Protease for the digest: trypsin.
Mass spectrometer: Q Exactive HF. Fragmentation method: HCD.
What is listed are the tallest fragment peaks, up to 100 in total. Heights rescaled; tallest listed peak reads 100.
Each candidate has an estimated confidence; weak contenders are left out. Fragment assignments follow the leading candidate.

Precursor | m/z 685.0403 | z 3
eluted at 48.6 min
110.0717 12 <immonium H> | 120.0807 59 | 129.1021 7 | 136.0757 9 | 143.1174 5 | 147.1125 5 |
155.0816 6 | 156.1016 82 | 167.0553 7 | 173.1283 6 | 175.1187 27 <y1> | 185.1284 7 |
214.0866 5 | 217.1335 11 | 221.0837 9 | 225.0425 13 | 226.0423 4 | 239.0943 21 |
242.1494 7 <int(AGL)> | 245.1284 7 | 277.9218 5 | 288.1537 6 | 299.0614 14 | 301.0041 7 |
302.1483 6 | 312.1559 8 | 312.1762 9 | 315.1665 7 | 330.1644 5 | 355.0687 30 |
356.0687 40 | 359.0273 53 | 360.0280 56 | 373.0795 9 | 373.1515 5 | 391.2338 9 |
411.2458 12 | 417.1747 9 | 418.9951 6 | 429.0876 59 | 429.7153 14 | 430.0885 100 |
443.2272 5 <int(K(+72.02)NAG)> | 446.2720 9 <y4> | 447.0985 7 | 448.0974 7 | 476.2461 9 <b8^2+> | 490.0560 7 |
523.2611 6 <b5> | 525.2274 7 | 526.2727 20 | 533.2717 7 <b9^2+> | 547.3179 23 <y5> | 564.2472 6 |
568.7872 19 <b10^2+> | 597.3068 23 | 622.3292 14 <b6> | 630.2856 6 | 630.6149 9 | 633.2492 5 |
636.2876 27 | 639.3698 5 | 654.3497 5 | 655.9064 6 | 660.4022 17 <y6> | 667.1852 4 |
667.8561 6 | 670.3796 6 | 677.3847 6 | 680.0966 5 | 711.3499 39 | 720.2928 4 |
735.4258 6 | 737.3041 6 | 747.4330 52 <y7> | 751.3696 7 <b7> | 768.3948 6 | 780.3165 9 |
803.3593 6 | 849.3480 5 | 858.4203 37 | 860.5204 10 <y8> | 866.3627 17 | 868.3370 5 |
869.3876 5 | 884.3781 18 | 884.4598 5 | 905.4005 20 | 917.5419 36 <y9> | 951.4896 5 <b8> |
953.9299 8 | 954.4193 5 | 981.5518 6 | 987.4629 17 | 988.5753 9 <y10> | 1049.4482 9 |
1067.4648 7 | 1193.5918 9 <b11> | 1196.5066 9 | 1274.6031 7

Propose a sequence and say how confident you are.
NAHSLVEK(+72.02)NAGLSLTGLTR
Assignment confidence: good, 90%